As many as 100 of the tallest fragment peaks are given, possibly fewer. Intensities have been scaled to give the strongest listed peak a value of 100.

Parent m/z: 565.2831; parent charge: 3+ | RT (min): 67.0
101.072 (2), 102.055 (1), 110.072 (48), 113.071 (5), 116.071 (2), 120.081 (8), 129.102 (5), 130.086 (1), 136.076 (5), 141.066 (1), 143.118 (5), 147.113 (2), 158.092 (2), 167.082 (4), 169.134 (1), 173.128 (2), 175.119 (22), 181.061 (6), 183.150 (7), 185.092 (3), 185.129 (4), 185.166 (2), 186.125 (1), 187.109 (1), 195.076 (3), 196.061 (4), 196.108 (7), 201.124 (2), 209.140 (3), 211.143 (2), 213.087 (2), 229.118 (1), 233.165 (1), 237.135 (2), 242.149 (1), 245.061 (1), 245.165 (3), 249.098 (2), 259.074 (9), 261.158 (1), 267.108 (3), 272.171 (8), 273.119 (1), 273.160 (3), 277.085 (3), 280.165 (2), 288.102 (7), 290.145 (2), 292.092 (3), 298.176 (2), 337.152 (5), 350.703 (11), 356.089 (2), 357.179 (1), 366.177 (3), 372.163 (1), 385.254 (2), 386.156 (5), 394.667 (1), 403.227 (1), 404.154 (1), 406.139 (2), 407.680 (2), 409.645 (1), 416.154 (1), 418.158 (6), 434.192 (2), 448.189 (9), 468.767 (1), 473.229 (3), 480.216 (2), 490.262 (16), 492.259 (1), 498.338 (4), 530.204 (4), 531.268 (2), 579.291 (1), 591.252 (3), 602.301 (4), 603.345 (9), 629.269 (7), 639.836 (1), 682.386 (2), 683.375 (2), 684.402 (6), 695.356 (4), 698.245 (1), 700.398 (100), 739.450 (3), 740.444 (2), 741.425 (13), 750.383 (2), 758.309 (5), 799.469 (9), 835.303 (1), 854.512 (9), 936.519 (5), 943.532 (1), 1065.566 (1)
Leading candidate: [+26.0157]-NM[+15.9949]QNVEHVPLSLDR
Reliability: 0.90
Mods: an acetaldehyde adduct on the N-terminus and oxidation on M2 | Theoretical neutral mass: 1692.8254 Da | Backbone bonds with an ion: 13 of 13 | Protein match: Proteasome subunit beta type-1 (PSMB1, P20618) | Position in protein: 185-198 | Protein's organism: Homo sapiens | Order not shown by the fragments: none
Matched peaks:
y1: 175.12
y2: 290.15
y3: 403.23
y4: 490.26
y5: 603.35
y6: 700.40
y6^2: 350.70
y7: 799.47
y8: 936.52
y8^2: 468.77
y9: 1065.57
y11^2: 639.84
b1: 141.07
b2: 288.10
b3: 416.15
b4: 530.20
b5: 629.27
b6: 758.31
b7^2: 448.19
y1-17: 158.09
y2-17: 273.12
y4-17: 473.23
y6-18: 682.39
y6-17: 683.38
y12-17^2: 695.36
a1: 113.07
int(LS-28): 173.13
int(PL-28): 183.15
int(LS): 201.12
int(HV-28): 209.14
int(PL): 211.14
int(VE): 229.12
int(HV): 237.14
int(EH-18): 249.10
int(EH): 267.11
int(PLS-18): 280.17
int(PLS): 298.18
int(VEH): 366.18
int(NVEH): 480.22
imm(Q): 101.07
imm(E): 102.06
imm(H): 110.07

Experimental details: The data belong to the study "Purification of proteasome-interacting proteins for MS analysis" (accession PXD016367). The sample material stems from Homo sapiens. Sample conditions: strain: HCT116; material: cells; genotype: PSMD6-EGFP-3xFLAG knock-in (homozygous); treatment: formaldehyde cross-linking 0.2%; extract: anti-FLAG pull-down, FLAG peptide elution. Proteins were proteolysed with trypsin. Fragmentation was carried out by HCD, with Q Exactive as the instrument.